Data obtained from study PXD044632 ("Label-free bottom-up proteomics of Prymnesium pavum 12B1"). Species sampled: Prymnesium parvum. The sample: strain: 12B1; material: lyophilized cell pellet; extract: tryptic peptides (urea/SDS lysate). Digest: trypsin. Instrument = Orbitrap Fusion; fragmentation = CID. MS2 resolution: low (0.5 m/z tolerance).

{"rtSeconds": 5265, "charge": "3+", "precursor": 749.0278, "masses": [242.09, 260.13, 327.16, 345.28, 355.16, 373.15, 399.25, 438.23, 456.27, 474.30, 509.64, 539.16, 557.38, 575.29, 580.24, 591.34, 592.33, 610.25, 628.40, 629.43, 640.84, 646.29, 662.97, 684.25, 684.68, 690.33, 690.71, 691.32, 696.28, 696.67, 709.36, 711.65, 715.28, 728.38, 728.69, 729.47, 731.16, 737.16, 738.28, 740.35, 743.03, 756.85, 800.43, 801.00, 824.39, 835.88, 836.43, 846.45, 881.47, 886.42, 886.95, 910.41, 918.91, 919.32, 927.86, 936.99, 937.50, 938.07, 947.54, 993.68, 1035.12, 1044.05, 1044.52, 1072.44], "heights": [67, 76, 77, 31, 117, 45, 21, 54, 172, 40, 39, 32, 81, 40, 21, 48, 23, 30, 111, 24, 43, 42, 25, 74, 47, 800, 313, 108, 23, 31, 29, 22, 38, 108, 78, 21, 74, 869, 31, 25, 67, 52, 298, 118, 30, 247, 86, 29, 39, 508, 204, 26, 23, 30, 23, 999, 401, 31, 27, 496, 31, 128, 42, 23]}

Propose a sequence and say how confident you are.
TGTLTTASMTVYHETAATFNK
Confidence in the match: 99%

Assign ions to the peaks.
242.09 is b3-H2O, 260.13 is b3, 355.16 is b4-H2O, 373.15 is b4, 456.27 is b5-H2O, 474.30 is b5, 557.38 is b6-H2O, 575.29 is b6, 580.24 is y5, 628.40 is b7-H2O, 629.43 is b7-H2O M+1, 640.84 is y11²⁺, 646.29 is b7, 756.85 is y13²⁺, 800.43 is y14²⁺, 835.88 is y15²⁺, 846.45 is b9-H2O, 881.47 is y8, 886.42 is y16²⁺, 936.99 is y17²⁺, 993.68 is y18²⁺, 1044.05 is y19²⁺

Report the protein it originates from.
Plasma membrane ATPase (AB1Y20_014485, A0AB34IDV0), residues 321 to 341.

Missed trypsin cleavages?
Missed cleavages: none.